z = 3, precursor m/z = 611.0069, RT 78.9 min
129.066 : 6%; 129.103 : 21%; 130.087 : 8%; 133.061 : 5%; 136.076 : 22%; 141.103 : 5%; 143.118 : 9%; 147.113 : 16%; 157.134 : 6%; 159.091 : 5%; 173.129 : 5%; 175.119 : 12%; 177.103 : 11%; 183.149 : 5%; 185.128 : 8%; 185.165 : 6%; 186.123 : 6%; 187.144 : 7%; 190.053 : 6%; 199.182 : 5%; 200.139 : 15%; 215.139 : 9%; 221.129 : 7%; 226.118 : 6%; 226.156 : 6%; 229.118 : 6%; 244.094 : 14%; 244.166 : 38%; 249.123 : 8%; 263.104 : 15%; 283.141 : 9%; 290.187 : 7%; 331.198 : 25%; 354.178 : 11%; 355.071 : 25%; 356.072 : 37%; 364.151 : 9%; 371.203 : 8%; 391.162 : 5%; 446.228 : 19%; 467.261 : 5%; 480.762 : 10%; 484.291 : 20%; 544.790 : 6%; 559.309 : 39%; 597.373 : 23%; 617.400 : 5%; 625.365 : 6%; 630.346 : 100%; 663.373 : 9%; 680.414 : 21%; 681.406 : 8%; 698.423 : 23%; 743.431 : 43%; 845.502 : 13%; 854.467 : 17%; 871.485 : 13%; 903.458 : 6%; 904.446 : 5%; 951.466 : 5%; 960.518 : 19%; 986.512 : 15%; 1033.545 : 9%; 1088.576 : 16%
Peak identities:
147.113 → y1 +K
244.166 → y2 +P
331.198 → y3 +S
446.228 → y4 +D
559.309 → y5 +L
630.346 → y6 +A
743.431 → y7 +L
871.485 → y8 +Q
986.512 → y9 +D
129.066 → b1 +(cam)-A
371.203 → b4 +GGK
484.291 → b5 +I
597.373 → b6 +L
698.423 → b7 +T
960.518 → b9 +FD
480.762 → b9²⁺
1088.576 → b10 +Q
544.790 → b10²⁺
129.103 → y1-H2O
130.087 → y1-NH3
226.156 → y2-H2O
854.467 → y8-NH3
354.178 → b4-NH3
177.103 → b4-H2O²⁺
467.261 → b5-NH3
290.187 → b6-H2O²⁺
680.414 → b7-H2O
157.134 → internal-LA-CO
185.128 → internal-LA
186.123 → internal-GK
187.144 → internal-LT-CO
215.139 → internal-LT
221.129 → internal-TF-CO
229.118 → internal-LD
244.094 → internal-DQ
249.123 → internal-TF
263.104 → internal-FD
364.151 → internal-TFD
391.162 → internal-FDQ
Top hit: (cam)-AGGKILTFDQLALDSPK, probability 65%
Observed mass: 1829.999 Da

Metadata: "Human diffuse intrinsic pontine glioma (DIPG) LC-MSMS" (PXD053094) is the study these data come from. The sample originates from Homo sapiens. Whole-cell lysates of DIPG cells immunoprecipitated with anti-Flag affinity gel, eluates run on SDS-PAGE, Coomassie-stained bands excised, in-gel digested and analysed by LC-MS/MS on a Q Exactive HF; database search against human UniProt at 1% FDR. Sample details: material: anti-Flag immunoprecipitate from whole-cell lysate; extract: Flag affinity pull-down, SDS-PAGE gel bands. The digesting enzyme was trypsin. Spectra were recorded on Q Exactive HF using HCD fragmentation.